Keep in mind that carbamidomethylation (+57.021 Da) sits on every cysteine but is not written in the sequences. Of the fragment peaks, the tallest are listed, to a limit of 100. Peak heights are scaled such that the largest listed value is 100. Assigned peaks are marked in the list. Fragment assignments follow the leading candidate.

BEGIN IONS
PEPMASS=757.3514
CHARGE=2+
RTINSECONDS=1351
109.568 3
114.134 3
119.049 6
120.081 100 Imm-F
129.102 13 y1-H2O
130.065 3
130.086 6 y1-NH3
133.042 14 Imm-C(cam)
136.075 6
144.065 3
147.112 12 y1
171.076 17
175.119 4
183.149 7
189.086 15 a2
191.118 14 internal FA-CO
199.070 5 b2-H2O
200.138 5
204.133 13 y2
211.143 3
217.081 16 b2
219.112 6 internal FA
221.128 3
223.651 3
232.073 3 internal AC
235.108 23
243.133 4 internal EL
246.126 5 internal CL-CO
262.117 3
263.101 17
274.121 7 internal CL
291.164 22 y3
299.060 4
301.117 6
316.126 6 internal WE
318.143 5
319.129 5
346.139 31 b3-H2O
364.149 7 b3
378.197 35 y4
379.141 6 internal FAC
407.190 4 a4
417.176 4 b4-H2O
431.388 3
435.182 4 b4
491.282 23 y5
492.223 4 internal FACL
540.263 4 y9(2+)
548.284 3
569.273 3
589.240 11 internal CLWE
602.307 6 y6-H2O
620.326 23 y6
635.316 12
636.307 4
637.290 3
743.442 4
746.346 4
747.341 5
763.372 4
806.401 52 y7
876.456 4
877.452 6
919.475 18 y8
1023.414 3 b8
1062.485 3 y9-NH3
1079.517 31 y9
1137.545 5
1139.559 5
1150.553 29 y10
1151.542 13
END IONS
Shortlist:
* DTFACLWELSSGK - very strong
PTMs: only the fixed ones; Molecular formula: C67H100N16O22S; Precursor mass error: -2.4 ppm; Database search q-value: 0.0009; Source protein: Small ribosomal subunit protein RACK1 (gpbB, P46800); Residues: 219-231; Protein's organism: Dictyostelium discoideum

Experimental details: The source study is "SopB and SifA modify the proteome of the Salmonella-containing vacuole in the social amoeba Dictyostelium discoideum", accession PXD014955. Species listed for the study: Dictyostelium discoideum and Salmonella enterica subsp. enterica serovar Typhimurium str. 14028S. Conditions of this sample: fraction: gel slice 7. Proteolytic enzyme: trypsin. Instrument and fragmentation method: Q Exactive, HCD.